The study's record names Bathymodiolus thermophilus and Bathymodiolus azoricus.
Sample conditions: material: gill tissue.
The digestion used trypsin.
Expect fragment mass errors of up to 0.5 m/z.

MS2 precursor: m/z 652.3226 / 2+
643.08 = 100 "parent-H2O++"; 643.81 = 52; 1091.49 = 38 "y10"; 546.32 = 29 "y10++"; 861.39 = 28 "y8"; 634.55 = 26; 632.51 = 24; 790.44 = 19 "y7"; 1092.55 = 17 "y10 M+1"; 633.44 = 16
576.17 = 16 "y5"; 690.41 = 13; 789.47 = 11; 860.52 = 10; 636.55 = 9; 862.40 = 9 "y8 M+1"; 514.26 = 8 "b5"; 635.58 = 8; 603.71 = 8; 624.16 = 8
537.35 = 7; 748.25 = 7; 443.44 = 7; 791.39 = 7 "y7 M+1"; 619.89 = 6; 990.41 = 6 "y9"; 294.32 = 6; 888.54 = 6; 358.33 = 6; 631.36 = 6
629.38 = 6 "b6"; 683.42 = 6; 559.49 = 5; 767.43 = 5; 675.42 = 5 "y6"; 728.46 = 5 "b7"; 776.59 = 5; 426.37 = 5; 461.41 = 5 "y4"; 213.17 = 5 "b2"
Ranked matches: {"VITEADVDNAEK": 0.99}
Calculated monoisotopic mass: 1302.6303 Da
Bond coverage: 7 of 11
Measured neutral mass: 1302.631 Da